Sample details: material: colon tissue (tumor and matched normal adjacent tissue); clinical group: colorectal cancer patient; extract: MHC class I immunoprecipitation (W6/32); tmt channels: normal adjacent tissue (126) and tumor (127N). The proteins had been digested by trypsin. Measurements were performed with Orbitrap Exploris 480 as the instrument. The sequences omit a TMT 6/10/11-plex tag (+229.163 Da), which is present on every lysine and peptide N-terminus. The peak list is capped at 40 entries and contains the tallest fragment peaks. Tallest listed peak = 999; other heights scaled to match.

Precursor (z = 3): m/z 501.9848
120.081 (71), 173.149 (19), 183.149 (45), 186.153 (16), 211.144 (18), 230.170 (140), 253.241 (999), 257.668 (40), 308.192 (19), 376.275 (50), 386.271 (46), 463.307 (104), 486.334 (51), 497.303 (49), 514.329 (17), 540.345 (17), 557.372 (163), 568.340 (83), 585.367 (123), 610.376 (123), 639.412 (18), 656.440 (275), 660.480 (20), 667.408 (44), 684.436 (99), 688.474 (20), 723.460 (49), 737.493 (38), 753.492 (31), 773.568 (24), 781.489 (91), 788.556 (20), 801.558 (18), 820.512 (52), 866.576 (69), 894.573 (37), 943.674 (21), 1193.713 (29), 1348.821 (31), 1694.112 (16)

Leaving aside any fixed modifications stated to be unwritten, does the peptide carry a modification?
No modifications to list.

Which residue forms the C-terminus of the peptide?
That is lysine (K).

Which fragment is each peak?
y1 +K	376.28
y2 +S	463.31
y3 +F	610.38
y4 +L	723.46
y5 +P	820.51
b1 +R	386.27
b2 +Q	514.33
b2^2	257.67
b3 +A	585.37
b4 +V	684.44
b5 +P	781.49
b6 +L	894.57
b2-NH3	497.30
b3-NH3	568.34
b4-NH3	667.41
a2	486.33
a3	557.37
a4	656.44
a5	753.49
a6	866.58
int PL-CO	183.15
int PL	211.14
immonium F	120.08
cleaved tag	230.17

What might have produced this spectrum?
RQAVPLFSK
Confidence in the match: 0.99